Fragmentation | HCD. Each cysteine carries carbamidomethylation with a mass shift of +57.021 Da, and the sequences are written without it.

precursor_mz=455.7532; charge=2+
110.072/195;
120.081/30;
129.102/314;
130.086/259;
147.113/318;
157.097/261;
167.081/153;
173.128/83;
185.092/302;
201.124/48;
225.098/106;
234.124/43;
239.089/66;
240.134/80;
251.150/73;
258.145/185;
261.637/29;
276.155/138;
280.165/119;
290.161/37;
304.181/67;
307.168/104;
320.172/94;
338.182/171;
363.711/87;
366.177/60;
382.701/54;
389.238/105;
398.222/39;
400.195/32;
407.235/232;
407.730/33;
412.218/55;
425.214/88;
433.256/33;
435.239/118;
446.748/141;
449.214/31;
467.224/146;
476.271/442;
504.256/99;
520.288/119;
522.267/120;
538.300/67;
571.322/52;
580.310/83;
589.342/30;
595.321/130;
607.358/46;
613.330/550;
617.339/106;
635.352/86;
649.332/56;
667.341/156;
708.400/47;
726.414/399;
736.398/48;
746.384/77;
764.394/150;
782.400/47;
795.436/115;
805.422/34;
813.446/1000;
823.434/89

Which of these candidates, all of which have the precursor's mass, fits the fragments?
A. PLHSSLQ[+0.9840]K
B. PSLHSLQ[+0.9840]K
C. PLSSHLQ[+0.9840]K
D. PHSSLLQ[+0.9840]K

B: PSLHSLQ[+0.9840]K. The matched b and y ions number 12 for A, 16 for B, 12 for C and 10 for D.

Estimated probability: 0.99
Explained peaks: 110.072 is imm H | 129.102 is y1-H2O | 130.086 is y1-NH3 | 147.113 is y1 | 157.097 is a2 | 167.081 is b2-H2O | 173.128 is int(SL-CO) | 185.092 is b2 | 201.124 is int(SL) | 225.098 is int(HS) | 251.150 is int(LH) | 258.145 is y2-H2O | 261.637 is b5^2 | 276.155 is y2 | 280.165 is b3-H2O | 307.168 is y5^2 | 320.172 is int(SLH-H2O) | 338.182 is int(SLH) | 363.711 is y6^2 | 382.701 is b7^2 | 389.238 is y3 | 398.222 is y7-H2O^2 | 425.214 is int(SLHS) | 435.239 is b4 | 446.748 is prec-H2O^2 | 467.224 is int(HSLQ[+0.9840]) | 476.271 is y4 | 504.256 is b5-H2O | 522.267 is b5 | 595.321 is y5-H2O | 607.358 is a6 | 613.330 is y5 | 617.339 is b6-H2O | 635.352 is b6 | 708.400 is y6-H2O | 726.414 is y6 | 736.398 is a7 | 746.384 is b7-H2O | 764.394 is b7 | 795.436 is y7-H2O | 813.446 is y7